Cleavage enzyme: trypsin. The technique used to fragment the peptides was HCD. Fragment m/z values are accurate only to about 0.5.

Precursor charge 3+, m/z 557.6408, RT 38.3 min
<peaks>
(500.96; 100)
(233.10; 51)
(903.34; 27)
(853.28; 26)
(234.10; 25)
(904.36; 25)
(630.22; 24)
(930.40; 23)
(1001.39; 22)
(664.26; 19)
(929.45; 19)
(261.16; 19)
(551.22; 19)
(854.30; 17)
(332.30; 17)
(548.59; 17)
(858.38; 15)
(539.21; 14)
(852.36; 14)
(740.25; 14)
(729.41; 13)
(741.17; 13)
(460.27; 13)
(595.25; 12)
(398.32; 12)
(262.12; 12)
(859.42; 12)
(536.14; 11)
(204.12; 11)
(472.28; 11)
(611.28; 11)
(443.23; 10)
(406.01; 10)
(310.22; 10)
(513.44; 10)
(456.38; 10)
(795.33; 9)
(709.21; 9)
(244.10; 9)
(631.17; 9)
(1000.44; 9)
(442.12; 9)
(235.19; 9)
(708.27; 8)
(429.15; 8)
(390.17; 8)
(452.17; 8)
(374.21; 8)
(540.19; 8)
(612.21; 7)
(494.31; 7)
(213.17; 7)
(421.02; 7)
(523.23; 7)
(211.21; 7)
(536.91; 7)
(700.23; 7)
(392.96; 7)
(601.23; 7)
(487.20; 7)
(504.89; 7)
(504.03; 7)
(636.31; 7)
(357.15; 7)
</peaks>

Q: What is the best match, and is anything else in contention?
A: RPPTVIMM[Oxidation]VGLQGAGK
Match probability: 95%
Other candidates: RPPTVIM[Oxidation]MVGLQGAGK 5%

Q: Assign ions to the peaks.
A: y2+ (204.12), y4+ (332.30), b7++ (398.32), y5-H2O+ (442.12), y5-NH3+ (443.23), b4+ (452.17), y5+ (460.27), b5+ (551.22), y7+ (630.22), y7+ isotope (631.17), b6+ (664.26), y14++ (709.21), y8+ (729.41), b7+ (795.33)

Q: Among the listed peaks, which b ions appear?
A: b4, b5, b6 and b7.

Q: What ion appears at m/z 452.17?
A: The ion at m/z 452.17 is b4+, corresponding to the first 4 residues (RPPT), charge 1+.